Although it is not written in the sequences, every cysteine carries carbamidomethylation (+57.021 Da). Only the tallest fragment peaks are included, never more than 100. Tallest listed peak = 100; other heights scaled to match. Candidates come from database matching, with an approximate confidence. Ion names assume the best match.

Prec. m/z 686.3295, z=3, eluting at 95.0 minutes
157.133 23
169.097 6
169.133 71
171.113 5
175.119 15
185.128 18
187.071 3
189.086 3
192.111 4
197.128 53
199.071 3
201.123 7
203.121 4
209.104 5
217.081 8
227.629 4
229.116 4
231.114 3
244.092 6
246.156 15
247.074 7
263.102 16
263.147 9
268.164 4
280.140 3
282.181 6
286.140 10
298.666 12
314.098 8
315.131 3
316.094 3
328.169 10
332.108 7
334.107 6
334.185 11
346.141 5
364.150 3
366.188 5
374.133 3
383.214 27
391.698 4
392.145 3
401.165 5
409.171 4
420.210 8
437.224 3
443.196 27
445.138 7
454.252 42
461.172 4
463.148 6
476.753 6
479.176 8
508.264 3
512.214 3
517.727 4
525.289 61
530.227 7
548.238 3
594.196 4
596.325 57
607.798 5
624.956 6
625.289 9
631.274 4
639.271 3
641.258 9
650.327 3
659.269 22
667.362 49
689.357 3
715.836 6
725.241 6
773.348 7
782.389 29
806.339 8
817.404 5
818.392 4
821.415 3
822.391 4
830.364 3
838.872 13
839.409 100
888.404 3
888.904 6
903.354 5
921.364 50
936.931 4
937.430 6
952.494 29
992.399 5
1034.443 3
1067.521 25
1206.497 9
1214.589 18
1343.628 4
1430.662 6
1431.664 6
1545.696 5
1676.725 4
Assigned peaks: y1 +R at 175.119, y2 +A at 246.156, y3 +H at 383.214, y3^2 at 192.111, y4 +A at 454.252, y4^2 at 227.629, y5 +A at 525.289, y5^2 at 263.147, y6 +A at 596.325, y6^2 at 298.666, y7 +A at 667.362, y7^2 at 334.185, y8 +D at 782.389, y8^2 at 391.698, y9 +G at 839.409, y9^2 at 420.210, y10 +L at 952.494, y10^2 at 476.753, y11 +D at 1067.521, y12 +F at 1214.589, y12^2 at 607.798, y13 +E at 1343.628, y14 +S at 1430.662, y14^2 at 715.836, y15 +D at 1545.696, y15^2 at 773.348, y16 +M at 1676.725, y16^2 at 838.872, y17^2 +V at 888.404, y18^2 +P at 936.931, y18^3 at 624.956, b2 +IA at 185.128, b3 +P at 282.181, y3-NH3 at 366.188, y4-NH3 at 437.224, y5-NH3 at 508.264, y9-NH3 at 822.391, a2 at 157.133, int AP at 169.097, int PV-CO at 169.133, int LG at 171.113, int DA at 187.071, int SE-CO at 189.086, int PV at 197.128, int SE-H2O at 199.071, int DL-CO at 201.123, int VM-CO at 203.121, int AH at 209.104, int SE at 217.081, int DL at 229.116, int VM at 231.114, int GDA at 244.092, int MD at 247.074, int FD at 263.102, int APV at 268.164, int AAH at 280.140, int DLG at 286.140, int DSE-H2O at 314.098, int GDAA at 315.131, int MDS-H2O at 316.094, int PVM at 328.169, int DSE at 332.108, int MDS at 334.107, int VMD at 346.141, int SEF at 364.150, int EFD-H2O at 374.133, int EFD at 392.145, int DLGD at 401.165, int PVMD at 443.196, int MDSE at 463.148, int DSEF at 479.176, int PVMDS at 530.227, int PVMDSE at 659.269, y18^3 M+1 at 625.289, y17^2 M+1 at 888.904, y18^2 M+1 at 937.430, y14 M+1 at 1431.664
Candidate: IAPVMDSEFDLGDAAAAHAR
Match confidence: 99%
Modified residues: none
Mass error: -0.8 ppm
Backbone bonds with an ion: 18 of 19
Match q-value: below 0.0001
Protein: Alcohol dehydrogenase, zinc-containing (SPO0231, Q5LX27)
Taxon: Ruegeria pomeroyi
Precursor neutral mass: 2055.967 Da

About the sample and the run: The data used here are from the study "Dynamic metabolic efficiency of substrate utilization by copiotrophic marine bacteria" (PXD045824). Species listed for the study: Alteromonas macleodii and Ruegeria pomeroyi DSS-3. Sample conditions: strain: DSS-3; material: cells; medium: acetate. The digesting enzyme was trypsin. The instrument in this experiment was Orbitrap Fusion.